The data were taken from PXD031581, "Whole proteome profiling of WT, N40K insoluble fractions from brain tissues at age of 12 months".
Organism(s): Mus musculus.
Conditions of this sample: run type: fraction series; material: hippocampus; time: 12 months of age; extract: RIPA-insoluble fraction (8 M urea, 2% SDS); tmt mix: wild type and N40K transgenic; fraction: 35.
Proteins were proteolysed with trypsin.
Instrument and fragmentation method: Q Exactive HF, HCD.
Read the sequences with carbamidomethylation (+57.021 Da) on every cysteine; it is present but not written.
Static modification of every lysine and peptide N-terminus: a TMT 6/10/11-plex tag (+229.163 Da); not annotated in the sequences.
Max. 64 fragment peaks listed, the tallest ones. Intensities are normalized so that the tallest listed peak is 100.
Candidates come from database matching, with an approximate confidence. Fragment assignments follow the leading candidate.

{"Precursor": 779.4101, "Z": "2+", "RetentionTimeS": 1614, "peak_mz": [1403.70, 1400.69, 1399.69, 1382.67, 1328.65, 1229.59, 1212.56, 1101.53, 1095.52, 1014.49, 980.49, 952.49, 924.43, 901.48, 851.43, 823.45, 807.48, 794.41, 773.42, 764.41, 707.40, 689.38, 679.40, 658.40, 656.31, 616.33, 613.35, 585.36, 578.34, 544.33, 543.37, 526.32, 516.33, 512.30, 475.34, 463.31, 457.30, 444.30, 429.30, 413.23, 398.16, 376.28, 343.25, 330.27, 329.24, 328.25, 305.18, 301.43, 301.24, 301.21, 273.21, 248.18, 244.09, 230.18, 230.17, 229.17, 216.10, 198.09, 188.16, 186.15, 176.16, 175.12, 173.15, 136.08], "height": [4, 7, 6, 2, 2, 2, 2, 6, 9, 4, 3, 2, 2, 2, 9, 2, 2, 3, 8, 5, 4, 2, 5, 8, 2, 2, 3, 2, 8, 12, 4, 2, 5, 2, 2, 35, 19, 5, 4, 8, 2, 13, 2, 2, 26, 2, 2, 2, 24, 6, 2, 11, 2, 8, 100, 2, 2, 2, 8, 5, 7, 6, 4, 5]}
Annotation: 376.28 y1, 463.31 y2, 578.34 y3, 794.41 y5, 1014.49 y7, 1101.53 y8, 1229.59 y9, 329.24 b1, 457.30 b2, 544.33 b3, 707.40 b4, 764.41 b5, 980.49 b7, 1095.52 b8, 1212.56 y9-NH3, 526.32 b3-H2O, 689.38 b4-H2O, 301.24 a1, 429.30 a2, 516.33 a3, 679.40 a4, 952.49 a7, 198.09 internal QS-H2O, 216.10 internal QS, 136.08 imm(Y), 230.17 cleaved tag
Proposed sequence: VQSYGSEDSK
P(correct): 0.99
Mods: only the fixed ones; Formula: C61[13C]8H110N14[15N]2O24; Precursor error: -2.0 ppm; Bonds covered: 8 of 9; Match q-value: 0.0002; Protein match: Zinc finger CCCH-type containing 12B (Zc3h12b, G3X9I7); Protein positions: 638-647